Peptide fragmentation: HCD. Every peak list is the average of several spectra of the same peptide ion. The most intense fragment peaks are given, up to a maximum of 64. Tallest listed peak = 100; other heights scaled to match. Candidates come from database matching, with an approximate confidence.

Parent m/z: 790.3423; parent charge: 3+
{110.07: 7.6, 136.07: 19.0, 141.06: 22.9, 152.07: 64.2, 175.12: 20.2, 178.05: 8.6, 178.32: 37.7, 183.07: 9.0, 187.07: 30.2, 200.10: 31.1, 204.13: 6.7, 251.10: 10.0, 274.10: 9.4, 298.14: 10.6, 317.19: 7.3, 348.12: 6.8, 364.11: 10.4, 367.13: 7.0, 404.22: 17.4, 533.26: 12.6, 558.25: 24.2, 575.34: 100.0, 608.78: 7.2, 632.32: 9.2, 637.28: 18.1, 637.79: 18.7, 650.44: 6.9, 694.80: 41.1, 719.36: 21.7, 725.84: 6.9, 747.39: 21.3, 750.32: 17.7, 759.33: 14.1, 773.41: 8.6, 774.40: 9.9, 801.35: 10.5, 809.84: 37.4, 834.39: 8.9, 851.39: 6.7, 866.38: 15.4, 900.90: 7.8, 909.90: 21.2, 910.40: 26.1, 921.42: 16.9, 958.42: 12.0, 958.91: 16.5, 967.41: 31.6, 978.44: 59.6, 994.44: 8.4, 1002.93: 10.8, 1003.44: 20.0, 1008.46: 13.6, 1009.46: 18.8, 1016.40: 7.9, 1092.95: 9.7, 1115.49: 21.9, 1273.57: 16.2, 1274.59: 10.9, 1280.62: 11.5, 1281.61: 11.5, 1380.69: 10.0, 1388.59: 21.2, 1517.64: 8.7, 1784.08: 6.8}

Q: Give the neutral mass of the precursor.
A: The calculation (m/z − 1.00728) × 3 returns 2368.005 Da.

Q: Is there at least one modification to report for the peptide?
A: Yep: oxidation on Y3.

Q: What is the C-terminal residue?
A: That is arginine (R).

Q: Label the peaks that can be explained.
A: 110.07 imm(H) | 136.07 imm(Y) | 175.12 y1 | 187.07 b2 | 274.10 internal ADS | 317.19 y3 | 348.12 b3-H2O | 404.22 y4 | 533.26 y5 | 558.25 y11^2+ | 608.78 y12^2+ | 632.32 y6 | 637.28 y13^2+ | 637.79 y13^2+ M+1 | 719.36 y7 | 750.32 y15-NH3^2+ | 834.39 y8 | 900.90 y18-NH3^2+ | 921.42 y9 | 958.42 y19-NH3^2+ | 958.91 y19-NH3^2+ M+1 | 978.44 y10 | 1115.49 y11 | 1273.57 y13 | 1274.59 y13 M+1

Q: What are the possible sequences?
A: ADY(ox)ADSLTENGTHGSDSVESAAR [firm, 99%]

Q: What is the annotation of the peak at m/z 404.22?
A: m/z 404.22 represents y4, namely the last 4 residues (SAAR), charge 1+.